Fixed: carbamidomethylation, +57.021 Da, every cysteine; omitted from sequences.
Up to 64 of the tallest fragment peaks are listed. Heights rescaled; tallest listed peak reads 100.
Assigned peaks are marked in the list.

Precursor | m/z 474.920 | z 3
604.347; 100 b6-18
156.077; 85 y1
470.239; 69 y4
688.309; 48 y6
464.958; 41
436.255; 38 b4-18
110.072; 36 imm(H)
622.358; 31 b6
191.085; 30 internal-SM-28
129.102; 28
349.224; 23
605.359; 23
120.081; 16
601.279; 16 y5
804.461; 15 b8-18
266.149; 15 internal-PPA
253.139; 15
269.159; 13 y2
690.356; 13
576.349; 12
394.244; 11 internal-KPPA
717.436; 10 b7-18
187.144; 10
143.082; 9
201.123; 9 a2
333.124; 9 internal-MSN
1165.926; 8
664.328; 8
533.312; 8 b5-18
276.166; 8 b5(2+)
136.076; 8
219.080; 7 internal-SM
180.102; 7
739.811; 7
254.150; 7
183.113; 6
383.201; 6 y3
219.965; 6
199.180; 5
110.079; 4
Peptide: EVKPPALSMSNLH
Confidence in the match: firm, 99%
Monoisotopic mass: 1421.7337 Da
Bond coverage: 8 of 12
From protein: Protein FAM13C (FAM13C, Q8NE31)
Precursor neutral mass: 1421.738 Da
Stretches of unproven order: E1-P5

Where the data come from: The sample under study is from Homo sapiens. These are HCD spectra.